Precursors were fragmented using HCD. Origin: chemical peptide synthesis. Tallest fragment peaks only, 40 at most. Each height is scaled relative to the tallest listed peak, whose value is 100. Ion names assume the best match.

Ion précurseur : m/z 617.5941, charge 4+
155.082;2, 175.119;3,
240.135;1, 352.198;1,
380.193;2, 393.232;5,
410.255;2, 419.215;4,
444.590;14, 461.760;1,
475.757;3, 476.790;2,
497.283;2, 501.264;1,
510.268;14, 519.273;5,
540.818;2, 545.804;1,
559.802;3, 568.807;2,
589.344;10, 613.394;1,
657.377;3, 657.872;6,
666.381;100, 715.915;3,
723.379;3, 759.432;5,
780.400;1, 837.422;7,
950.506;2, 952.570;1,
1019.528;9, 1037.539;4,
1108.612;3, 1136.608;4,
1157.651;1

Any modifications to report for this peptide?
None.

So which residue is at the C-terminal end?
R (arginine).

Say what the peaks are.
y1+ +R at 175.12, y5+ at 613.39, y8+ +PLE at 952.57, y8++ at 476.79, y10++ +GA at 540.82, y11++ +P at 589.34, y11+++ at 393.23, y13++ +PG at 666.38, y13+++ at 444.59, y14++ +V at 715.92, y15++ +S at 759.43, b4+ at 410.26, b5+ +S at 497.28, b7+ +PE at 723.38, b8+ +G at 780.40, b9+ +G at 837.42, b9++ at 419.22, b10+ +L at 950.51, b10++ at 475.76, b11+ +S at 1037.54, b11++ at 519.27, b12+ +V at 1136.61, b12++ at 568.81, y13-H2O++ at 657.38, y13-NH3++ at 657.87, b11-H2O+ at 1019.53, b11-H2O++ at 510.27, b12-H2O++ at 559.80, a12+ at 1108.61, internal-PG at 155.08, internal-PGPGA at 380.19

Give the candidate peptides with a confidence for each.
RPGVSPEGGLSVPGPGAPLEKPGRR, probability 99%

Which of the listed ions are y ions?
y1, y5, y8, y10, y11, y13, y14 and y15.